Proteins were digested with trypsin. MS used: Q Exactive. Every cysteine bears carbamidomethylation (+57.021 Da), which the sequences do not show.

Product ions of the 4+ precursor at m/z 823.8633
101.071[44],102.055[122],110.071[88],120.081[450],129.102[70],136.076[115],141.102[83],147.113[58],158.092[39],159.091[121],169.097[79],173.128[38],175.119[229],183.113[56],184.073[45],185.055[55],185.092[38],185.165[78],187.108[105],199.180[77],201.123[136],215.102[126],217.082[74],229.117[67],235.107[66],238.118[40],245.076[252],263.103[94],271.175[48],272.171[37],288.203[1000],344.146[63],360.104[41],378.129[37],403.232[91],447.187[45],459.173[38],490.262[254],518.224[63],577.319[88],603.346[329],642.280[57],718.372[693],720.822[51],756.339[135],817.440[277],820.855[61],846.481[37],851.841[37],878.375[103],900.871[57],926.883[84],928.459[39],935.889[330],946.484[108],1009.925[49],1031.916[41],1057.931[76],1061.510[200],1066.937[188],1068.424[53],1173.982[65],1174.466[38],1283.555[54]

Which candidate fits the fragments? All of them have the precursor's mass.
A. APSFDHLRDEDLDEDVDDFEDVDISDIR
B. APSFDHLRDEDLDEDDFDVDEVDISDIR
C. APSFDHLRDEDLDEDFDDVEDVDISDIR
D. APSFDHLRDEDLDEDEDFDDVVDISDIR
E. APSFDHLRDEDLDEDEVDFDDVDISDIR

The peptide is APSFDHLRDEDLDEDDFDVDEVDISDIR (B).

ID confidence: 99%
Ions assigned: 288.203 y2; 718.372 y6; 120.081 F immonium; 935.889 b16(2+); 603.346 y5; 817.440 y7; 490.262 y4; 245.076 DE internal; 175.119 y1; 1061.510 y9; 1066.937 b18(2+); 201.123 IS internal; 756.339 b13(2+); 215.102 DV internal; 102.055 E immonium; 946.484 y8; 187.108 DV-CO internal; 878.375 b15(2+); 263.103 FD internal; 403.232 y3; 110.071 H immonium; 926.883 b16-H2O(2+); 141.102 a2; 169.097 b2; 1057.931 b18-H2O(2+); 217.082 DE-CO internal; 229.117 DL internal; 235.107 SF internal; 1173.982 b20(2+); 518.224 b5; 344.146 DLD internal; 820.855 b14(2+); 642.280 b11(2+); 183.113 IS-H2O internal; 1283.555 b11; 271.175 y2-NH3; 447.187 PSFD internal; 360.104 DED internal; 238.118 b3-H2O; 158.092 y1-NH3; 173.128 IS-CO internal; 185.092 PS internal; 459.173 DVDE internal; 378.129 DDF internal